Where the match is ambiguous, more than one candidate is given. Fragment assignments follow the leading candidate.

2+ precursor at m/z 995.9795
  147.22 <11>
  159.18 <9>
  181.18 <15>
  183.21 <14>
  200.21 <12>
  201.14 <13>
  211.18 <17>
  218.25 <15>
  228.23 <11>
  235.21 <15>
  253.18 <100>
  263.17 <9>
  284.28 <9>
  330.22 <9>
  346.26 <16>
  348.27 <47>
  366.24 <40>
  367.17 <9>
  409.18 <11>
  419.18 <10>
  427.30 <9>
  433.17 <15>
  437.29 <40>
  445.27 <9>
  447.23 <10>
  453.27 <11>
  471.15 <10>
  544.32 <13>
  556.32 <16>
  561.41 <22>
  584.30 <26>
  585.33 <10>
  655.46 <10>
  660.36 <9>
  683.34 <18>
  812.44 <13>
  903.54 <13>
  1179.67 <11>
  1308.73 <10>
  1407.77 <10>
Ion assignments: 147.22 [y1] | 200.21 [y2-H2O] | 201.14 [y2-NH3] | 218.25 [y2] | 235.21 [b2-H2O] | 253.18 [b2] | 346.26 [y4] | 348.27 [b3-H2O] | 366.24 [b3] | 367.17 [b3 13C] | 419.18 [b4-H2O] | 433.17 [y5] | 437.29 [b4] | 544.32 [y6-NH3] | 556.32 [a5] | 561.41 [y6] | 584.30 [b5] | 585.33 [b5 13C] | 655.46 [a6] | 660.36 [y7] | 683.34 [b6] | 812.44 [b7] | 903.54 [y9] | 1179.67 [y11] | 1308.73 [y12] | 1407.77 [y13]
Likeliest peptide: HDIAFVEFENEVQSGAAK
Chance of being right: 99%
PTMs: none
Monoisotopic mass: 1989.9432 Da
Error: +0.6 ppm
Matched intensity: 77%
Bonds covered: 13 of 17
Protein match: U1 small nuclear ribonucleoprotein A (Snf, A0A7M6UD80)
Species: Apis mellifera
Precursor neutral mass: 1989.944 Da
Order not shown by the fragments: H1-D2, F8-E9, N10-E11, G15-A16

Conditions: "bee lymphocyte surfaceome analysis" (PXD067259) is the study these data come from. Sampled organism(s): Apis mellifera. Sample conditions: material: hemocytes; extract: cell-surface tryptic shaving peptides. Digestion of the proteins employed trypsin. MS/MS on Orbitrap Exploris 240, fragmentation by HCD. Fragment tolerance: 0.5 m/z.